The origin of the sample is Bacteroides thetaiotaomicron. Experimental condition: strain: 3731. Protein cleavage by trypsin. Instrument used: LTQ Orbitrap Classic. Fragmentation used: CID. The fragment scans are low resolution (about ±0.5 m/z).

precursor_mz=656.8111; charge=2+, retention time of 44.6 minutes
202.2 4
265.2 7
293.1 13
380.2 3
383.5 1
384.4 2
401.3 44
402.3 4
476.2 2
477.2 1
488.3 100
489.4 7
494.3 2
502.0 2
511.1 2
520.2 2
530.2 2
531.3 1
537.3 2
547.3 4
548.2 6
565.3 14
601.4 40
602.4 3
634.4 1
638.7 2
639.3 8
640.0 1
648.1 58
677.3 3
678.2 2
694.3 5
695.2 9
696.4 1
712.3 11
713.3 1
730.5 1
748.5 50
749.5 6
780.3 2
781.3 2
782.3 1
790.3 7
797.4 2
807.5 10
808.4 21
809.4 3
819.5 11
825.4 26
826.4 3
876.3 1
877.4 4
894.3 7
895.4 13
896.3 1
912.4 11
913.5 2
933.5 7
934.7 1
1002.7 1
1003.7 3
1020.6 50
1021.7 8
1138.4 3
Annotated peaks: 488.3 [y4+]; 648.1 [prec-H2O++]; 1020.6 [y9+]; 748.5 [y6+]; 401.3 [y3+]; 601.4 [y5+]; 825.4 [b7+]; 808.4 [b7-NH3+]; 565.3 [b5+]; 293.1 [b2+]; 895.4 [b8-NH3+]; 912.4 [b8+]; 819.5 [y7+]; 712.3 [b6+]; 807.5 [b7-H2O+]; 695.2 [b6-NH3+]; 1021.7 [y9+ iso1]; 933.5 [y8+]; 265.2 [a2+]; 489.4 [y4+ iso1]; 548.2 [b5-NH3+]; 749.5 [y6+ iso1]; 694.3 [b6-H2O+]; 402.3 [y3+ iso1]; 547.3 [b5-H2O+]; 826.4 [b7+ iso1]; 809.4 [b7-NH3+ iso1]; 602.4 [y5+ iso1]; 380.2 [b3+]; 1003.7 [y9-NH3+]; 797.4 [a7+]; 913.5 [b8+ iso1]; 713.3 [b6+ iso1]; 696.4 [b6-NH3+ iso1]; 896.3 [b8-NH3+ iso1]; 934.7 [y8+ iso1]
Putative peptide: YESNAFLSPER
Estimated probability: 99%
Modified residues: none
Chemical formula: C58H85N15O20
Monoisotopic mass: 1311.6095 Da
Backbone bonds with an ion: 7 of 10
Residues the ladder does not order: Y1-E2, P9-R11